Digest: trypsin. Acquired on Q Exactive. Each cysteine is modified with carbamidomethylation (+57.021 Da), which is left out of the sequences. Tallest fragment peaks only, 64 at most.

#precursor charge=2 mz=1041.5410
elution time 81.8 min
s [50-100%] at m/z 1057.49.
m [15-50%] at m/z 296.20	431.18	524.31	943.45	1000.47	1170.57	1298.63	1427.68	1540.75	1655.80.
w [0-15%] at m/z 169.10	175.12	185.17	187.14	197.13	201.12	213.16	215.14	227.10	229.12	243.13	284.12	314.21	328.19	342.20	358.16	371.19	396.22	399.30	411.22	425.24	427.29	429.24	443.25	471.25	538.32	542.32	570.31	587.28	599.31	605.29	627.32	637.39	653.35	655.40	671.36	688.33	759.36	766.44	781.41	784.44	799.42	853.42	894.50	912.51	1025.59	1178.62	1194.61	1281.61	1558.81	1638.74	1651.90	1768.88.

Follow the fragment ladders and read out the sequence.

The uncharged mass of the precursor at m/z 1041.5410 (2+) is 2081.067 Da.

y series from the C-terminal end, starting value H2O + H+ (19.018):
y? 431.18: +412.16 = an open gap
y? 587.28: +156.10 = R
y? 688.33: +101.05 = T
y? 759.36: +71.03 = A
y? 943.45: +184.09 = a gap consistent with P + S
y? 1000.47: +57.02 = G
y? 1057.49: +57.02 = G
y? 1170.57: +113.08 = L/I
y? 1298.63: +128.06 = Q
y? 1427.68: +129.05 = E
y? 1540.75: +113.07 = L/I
y? 1655.80: +115.05 = D
y? 1768.88: +113.08 = L/I
From the last y ion up to MH+: 313.19 = an open gap

b series from the N-terminal end, starting value H+ (1.007):
b2 215.14: +214.13 = a gap consistent with L/I + T
b3 314.21: +99.07 = V
b4 427.29: +113.08 = L/I
b5 542.32: +115.03 = D
b6 655.40: +113.08 = L/I
b7 784.44: +129.04 = E
b8 912.51: +128.07 = Q
b9 1025.59: +113.08 = L/I
b? 1651.90: +626.31 = an open gap
Gap between the last b ion and the whole peptide (MH+, less water): 412.16 = an open gap

The steps fix <214.13>VLDLEQLGG<184.09>ATR<412.16>, where a mass stands for residues that they leave open. Read L as L or I.

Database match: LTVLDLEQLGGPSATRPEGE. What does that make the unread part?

LT accounts for the 214.13 gap (calc. 214.132).
PS accounts for the 184.09 gap (calc. 184.085).
PEGE accounts for the 412.16 gap (calc. 412.159).
The peptide's calculated mass is 2081.064 Da.

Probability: 99%
Assignments: y11+ 1057.49, y12+ 1170.57, y10+ 1000.47, b3-H2O+ 296.20, y9+ 943.45, y14+ 1427.68, y13+ 1298.63, y16+ 1655.80, y4+ 431.18, b5-H2O+ 524.31, y15+ 1540.75, b3+ 314.21, b2-H2O+ 197.13, b5+ 542.32, b2+ 215.14, y6+ 688.33, b16+ 1651.90, y7+ 759.36, int. VLD 328.19, y5+ 587.28, y13-NH3+ 1281.61, b8-H2O+ 894.50, int. TV 201.12, int. PE 227.10, b8+ 912.51, b7+ 784.44, y17+ 1768.88, a2+ 187.14, b6-H2O+ 637.39, int. TVLD 429.24, int. LDLE 471.25, b9+ 1025.59, b6+ 655.40, int. LDL 342.20, b7-H2O+ 766.44, a4+ 399.30, int. DLE 358.16, int. PEG 284.12, int. LD 229.12, int. VL-CO 185.17, int. VL 213.16, int. LE 243.13, b4+ 427.29